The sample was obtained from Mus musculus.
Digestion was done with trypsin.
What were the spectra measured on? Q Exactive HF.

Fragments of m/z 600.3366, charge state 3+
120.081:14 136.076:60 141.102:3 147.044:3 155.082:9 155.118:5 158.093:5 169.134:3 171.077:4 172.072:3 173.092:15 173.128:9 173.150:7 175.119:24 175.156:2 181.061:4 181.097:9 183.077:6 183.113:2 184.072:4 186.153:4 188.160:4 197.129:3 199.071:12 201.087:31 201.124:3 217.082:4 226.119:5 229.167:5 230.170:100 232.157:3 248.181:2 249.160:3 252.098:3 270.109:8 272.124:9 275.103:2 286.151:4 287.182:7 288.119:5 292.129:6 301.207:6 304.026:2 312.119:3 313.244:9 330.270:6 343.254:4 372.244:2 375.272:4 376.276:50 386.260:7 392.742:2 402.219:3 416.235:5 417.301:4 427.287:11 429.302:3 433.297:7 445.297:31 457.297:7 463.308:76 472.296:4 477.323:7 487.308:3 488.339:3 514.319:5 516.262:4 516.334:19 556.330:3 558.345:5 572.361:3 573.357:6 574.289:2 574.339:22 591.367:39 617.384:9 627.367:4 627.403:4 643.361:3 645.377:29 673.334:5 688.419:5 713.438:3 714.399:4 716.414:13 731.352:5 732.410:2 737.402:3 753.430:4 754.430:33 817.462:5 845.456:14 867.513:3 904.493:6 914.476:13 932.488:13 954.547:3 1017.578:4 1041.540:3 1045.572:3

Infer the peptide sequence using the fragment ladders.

Converting the precursor at m/z 600.3366 (3+) to neutral mass gives 1797.988 Da.

Start at 19.018 (water plus a proton) and follow the y series from the C-terminus:
y1 376.276: +357.258 = K(+229.16)
y2 463.308: +87.032 = S
y3 591.367: +128.059 = Q
y4 754.430: +163.063 = Y
y5 867.513: +113.083 = L/I
y6 954.547: +87.034 = S
How far from the last y ion to MH+? 844.45 = a stretch that the mass alone does not identify

b series, N-terminal end first, starting from the mass of a proton (1.007):
b2 445.297: +444.290 = a gap, perhaps K(+229.16) + S
b3 516.334: +71.037 = A
b4 645.377: +129.043 = E
b5 716.414: +71.037 = A
b6 845.456: +129.042 = E
b7 932.488: +87.032 = S
b8 1045.572: +113.084 = L/I

The steps fix (444.290 Da)AEAESLYQSK[+229.1629], where a mass stands for residues that they leave open. Leu and Ile weigh the same, so both are written L.

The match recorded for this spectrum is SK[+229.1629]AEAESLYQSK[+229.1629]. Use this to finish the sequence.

444.290 Da is SK[+229.1629], whose residues add up to 444.290.
Its calculated mass is 1797.988 Da, and the precursor gives 1797.988.

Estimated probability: 99%
Matched peaks: imm. Y = 136.076, internal AE-28 = 173.092, internal SL-28 = 173.128, internal AE-18 = 183.077, internal SL-18 = 183.113, internal ES-18 = 199.071, internal AE = 201.087, internal SL = 201.124, internal ES = 217.082, cleaved tag = 230.170, y2^2 = 232.157, internal AES-18 = 270.109, internal AEA = 272.124, y3-18^2 = 287.182, internal AES = 288.119, internal YQ = 292.129, y1 = 376.276, a2 = 417.301, b2-18 = 427.287, internal K[+229.1629]A = 429.302, b2 = 445.297, y2 = 463.308, a3 = 488.339, b3 = 516.334, internal K[+229.1629]AE = 558.345, y3-18 = 573.357, y3-17 = 574.339, y3 = 591.367, a4 = 617.384, b4-18 = 627.367, b4 = 645.377, a5 = 688.419, b5 = 716.414, y4-17 = 737.402, y4 = 754.430, a6 = 817.462, b6 = 845.456, y5 = 867.513, a7 = 904.493, b7-18 = 914.476, b7 = 932.488, y6 = 954.547, a8 = 1017.578, b8 = 1045.572